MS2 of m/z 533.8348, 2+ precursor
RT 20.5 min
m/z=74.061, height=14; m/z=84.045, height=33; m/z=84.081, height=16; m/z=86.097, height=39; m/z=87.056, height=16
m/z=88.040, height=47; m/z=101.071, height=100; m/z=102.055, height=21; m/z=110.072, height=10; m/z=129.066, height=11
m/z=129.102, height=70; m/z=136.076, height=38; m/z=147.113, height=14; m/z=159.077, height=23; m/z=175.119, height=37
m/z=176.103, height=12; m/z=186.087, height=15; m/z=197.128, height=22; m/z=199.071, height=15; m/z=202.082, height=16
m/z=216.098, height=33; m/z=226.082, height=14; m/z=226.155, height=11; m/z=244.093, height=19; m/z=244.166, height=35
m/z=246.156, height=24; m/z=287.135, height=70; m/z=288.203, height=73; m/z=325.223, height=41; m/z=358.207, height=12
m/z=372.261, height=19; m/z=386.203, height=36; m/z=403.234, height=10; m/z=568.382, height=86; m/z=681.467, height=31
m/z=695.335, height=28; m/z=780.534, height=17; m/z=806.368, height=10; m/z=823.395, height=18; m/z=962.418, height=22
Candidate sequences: {"TGQVIPVKPK": 0.99}
Backbone bonds with an ion: 7 of 9
Observed mass: 1065.655 Da
Peaks accounted for: 147.113 -> y1+ +K, 244.166 -> y2+ +P, 372.261 -> y3+ +K, 568.382 -> y5+ +PV, 681.467 -> y6+ +I, 780.534 -> y7+ +V, 159.077 -> b2+ +TG, 287.135 -> b3+ +Q, 386.203 -> b4+ +V, 129.102 -> y1-H2O+, 226.155 -> y2-H2O+, 74.061 -> a1+, 358.207 -> a4+, 325.223 -> PVK internal, 84.045 -> imm. Q-NH3, 84.081 -> imm. K-NH3, 86.097 -> imm. L/I, 101.071 -> imm. Q

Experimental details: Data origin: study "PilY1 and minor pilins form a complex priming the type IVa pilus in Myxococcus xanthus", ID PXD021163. The sample originates from Myxococcus xanthus DK 1622. The sample: strain: DK1622 derivative. The proteins had been digested by trypsin. Spectra were acquired on Q Exactive.